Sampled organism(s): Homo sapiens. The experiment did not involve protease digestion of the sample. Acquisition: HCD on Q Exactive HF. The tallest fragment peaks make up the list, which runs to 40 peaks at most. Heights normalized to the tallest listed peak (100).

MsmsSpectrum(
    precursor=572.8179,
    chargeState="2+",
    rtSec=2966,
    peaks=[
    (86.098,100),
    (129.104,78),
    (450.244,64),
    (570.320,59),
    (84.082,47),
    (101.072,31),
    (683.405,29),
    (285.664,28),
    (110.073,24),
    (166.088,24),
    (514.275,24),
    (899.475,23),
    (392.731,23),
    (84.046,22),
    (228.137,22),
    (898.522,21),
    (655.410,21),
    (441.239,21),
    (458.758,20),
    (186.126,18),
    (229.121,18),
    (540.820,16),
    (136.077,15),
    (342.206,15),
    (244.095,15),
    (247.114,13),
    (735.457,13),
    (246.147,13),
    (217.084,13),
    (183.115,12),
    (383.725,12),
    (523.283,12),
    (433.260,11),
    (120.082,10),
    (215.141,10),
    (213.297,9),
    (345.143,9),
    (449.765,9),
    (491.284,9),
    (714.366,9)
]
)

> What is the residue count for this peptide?
It has 9 residues.

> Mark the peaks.
| m/z | ion |
|---|---|
| 84.05 | imm Q-17 |
| 86.10 | imm L/I |
| 101.07 | imm Q |
| 110.07 | imm H |
| 136.08 | imm Y |
| 215.14 | int IT |
| 217.08 | int TD |
| 228.14 | y2-18 |
| 229.12 | y2-17 |
| 244.10 | int DQ |
| 246.15 | y2 |
| 285.66 | b4(2+) |
| 342.21 | b5(2+) |
| 345.14 | int TDQ |
| 383.73 | b6-18(2+) |
| 392.73 | b6(2+) |
| 433.26 | b3 |
| 441.24 | b7-18(2+) |
| 450.24 | b7(2+) |
| 514.28 | b8(2+) |
| 570.32 | b4 |
| 655.41 | a5 |
| 683.41 | b5 |
| 899.48 | b7 |

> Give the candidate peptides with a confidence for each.
RLYHITDQV
P(correct): 0.99

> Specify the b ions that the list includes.
b3, b4, b5, b6, b7 and b8.

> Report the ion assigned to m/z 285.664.
The ion observed at m/z 285.664 is b4(2+). It represents the first 4 residues (RLYH), charge 2+.

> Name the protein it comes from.
N-acetyllactosaminide beta-1,3-N-acetylglucosaminyltransferase 2 (B3GNT2, Q9NY97), residues 318 to 326.